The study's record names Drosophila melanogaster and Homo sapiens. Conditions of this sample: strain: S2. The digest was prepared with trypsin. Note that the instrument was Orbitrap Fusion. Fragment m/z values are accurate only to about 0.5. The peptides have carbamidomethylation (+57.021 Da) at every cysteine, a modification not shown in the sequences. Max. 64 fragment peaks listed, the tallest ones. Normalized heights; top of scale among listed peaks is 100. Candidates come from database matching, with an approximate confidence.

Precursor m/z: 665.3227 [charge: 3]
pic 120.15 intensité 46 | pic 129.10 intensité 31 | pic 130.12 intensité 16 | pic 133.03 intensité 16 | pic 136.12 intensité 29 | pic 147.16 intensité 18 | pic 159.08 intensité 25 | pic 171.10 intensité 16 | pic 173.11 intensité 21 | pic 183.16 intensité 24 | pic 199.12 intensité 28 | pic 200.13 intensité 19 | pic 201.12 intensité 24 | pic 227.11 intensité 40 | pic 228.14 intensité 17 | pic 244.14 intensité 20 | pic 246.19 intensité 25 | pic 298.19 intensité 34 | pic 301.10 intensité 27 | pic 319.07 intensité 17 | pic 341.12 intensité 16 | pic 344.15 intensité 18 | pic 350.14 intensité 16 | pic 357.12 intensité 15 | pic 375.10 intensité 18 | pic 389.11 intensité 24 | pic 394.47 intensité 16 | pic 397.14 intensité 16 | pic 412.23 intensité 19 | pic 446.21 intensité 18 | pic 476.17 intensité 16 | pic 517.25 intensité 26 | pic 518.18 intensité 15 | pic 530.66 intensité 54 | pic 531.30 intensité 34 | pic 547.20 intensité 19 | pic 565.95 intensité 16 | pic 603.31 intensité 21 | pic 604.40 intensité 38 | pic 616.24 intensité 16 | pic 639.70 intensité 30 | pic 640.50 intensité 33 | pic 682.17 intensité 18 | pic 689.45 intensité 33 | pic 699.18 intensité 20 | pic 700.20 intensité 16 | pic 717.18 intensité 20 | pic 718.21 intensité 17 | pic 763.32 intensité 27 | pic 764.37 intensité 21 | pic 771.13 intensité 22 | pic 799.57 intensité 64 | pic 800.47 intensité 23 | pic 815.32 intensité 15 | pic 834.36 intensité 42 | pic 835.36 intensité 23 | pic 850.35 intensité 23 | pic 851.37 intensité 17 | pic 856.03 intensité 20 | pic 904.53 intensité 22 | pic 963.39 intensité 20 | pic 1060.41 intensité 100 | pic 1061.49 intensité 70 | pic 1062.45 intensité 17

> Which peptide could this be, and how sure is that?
{"ASCIDSTAQPEAVFAAEVK": 0.99}

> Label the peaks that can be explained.
147.16 -> y1 +K, 246.19 -> y2 +V, 375.10 -> y3 +E, 446.21 -> y4 +A, 517.25 -> y5 +A, 763.32 -> y7 +VF, 834.36 -> y8 +A, 963.39 -> y9 +E, 1060.41 -> y10 +P, 530.66 -> y10^2+, 159.08 -> b2 +AS, 319.07 -> b3 +C, 547.20 -> b5 +ID, 129.10 -> y1-18, 357.12 -> y3-18, 301.10 -> b3-18, 717.18 -> b7-18, 616.24 -> b12^2+ or b6-18, 120.15 -> imm. F, 835.36 -> y8 iso1, 1061.49 -> y10 iso1

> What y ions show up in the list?
y1, y2, y3, y4, y5, y7, y8, y9 and y10.

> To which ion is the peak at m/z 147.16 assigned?
m/z 147.16 is identified as y1, representing the last residue (K), charge 1+.

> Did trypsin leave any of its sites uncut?
None were missed.

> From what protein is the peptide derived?
rRNA 2'-O-methyltransferase fibrillarin (Fib, Q9W1V3, Drosophila melanogaster), residues 291 to 309.